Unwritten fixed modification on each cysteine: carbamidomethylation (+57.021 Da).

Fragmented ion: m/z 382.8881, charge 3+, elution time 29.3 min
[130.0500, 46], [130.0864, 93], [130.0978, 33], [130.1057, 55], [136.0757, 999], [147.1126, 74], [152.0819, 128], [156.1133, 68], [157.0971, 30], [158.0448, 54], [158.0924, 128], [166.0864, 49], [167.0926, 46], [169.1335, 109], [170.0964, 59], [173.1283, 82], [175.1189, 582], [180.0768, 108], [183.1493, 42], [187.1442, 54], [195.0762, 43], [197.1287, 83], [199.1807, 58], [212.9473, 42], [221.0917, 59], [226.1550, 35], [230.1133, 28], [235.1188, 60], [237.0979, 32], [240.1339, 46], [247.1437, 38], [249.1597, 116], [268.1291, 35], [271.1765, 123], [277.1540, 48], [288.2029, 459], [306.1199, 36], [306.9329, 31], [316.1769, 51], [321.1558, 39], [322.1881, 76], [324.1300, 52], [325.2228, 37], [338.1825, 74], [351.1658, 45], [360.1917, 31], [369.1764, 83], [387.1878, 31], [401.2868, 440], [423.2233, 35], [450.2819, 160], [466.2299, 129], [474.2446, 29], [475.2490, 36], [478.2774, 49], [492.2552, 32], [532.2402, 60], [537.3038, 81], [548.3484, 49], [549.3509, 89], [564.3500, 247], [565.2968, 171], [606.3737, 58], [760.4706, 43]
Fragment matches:
* 175.1189 = y1
* 288.2029 = y2
* 401.2868 = y3
* 564.3500 = y4
* 760.4706 = y6
* 387.1878 = b3
* 158.0924 = y1-NH3
* 271.1765 = y2-NH3
* 369.1764 = b3-H2O
* 466.2299 = b4-H2O
* 565.2968 = b5-H2O
* 169.1335 = int(PV-CO)
* 197.1287 = int(PV)
* 226.1550 = int(KP)
* 249.1597 = int(YI-CO)
* 277.1540 = int(YI)
* 325.2228 = int(KPV)
* 360.1917 = int(PVY)
* 136.0757 = imm(Y)
Hits: {"EEKPVYILR": 0.99}
Formula: C53H87N13O15 | Monoisotopic mass: 1145.6445 Da | Matched intensity: 60% | Bond coverage: 5 of 8

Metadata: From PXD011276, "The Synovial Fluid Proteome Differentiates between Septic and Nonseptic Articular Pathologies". The sample comes from Equus caballus. Sample conditions: material: synovial fluid; health: osteochondrosis; extract: ProteoMiner low-abundance protein enrichment, on-bead tryptic digest. Proteolysis was carried out with trypsin. The mass spectrometer used for acquisition was Q Exactive.